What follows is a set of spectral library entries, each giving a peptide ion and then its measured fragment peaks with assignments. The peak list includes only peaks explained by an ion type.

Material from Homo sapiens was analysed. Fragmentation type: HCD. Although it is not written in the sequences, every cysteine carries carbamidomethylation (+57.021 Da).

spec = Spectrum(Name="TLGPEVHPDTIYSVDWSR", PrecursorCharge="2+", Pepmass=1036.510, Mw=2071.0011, mz=[102.055,110.072,127.087,136.075,155.081,158.092,159.092,175.119,187.143,197.128,199.107,213.087,215.139,227.102,235.118,237.134,244.165,284.124,314.136,326.170,383.193,448.230,480.246,498.258,563.256,579.314,706.388,716.370,729.343,734.380,738.350,749.357,900.932,912.424,929.447,1025.506,1126.552,1241.578,1320.619,1338.632,1475.687], intensity=[0.04,0.36,0.12,0.24,0.15,0.07,0.08,0.38,0.17,0.07,0.06,0.04,0.07,0.18,0.10,0.10,0.04,0.24,0.06,0.13,0.08,0.52,0.09,0.07,0.06,0.08,0.14,0.13,0.13,0.19,0.08,0.06,0.06,0.10,0.13,0.04,0.25,0.12,0.08,1.00,0.28], label=["imm. E","imm. H","GP-CO internal","imm. Y","GP internal","y1-NH3","imm. W","y1","a2","b2-H2O","PE-CO internal","PD internal","b2","PE internal","HP internal","VH internal","a3","GPE internal","PDT internal","PEV internal","GPEV internal","y3","b5-H2O","b5","y4","b6-H2O","a7","b7-H2O","y12-H2O^2","b7","y12^2","y6","y15^2","y7","y16^2","y8","y9","y10","y11-H2O","y11","y12"])
Confidence in the match: very high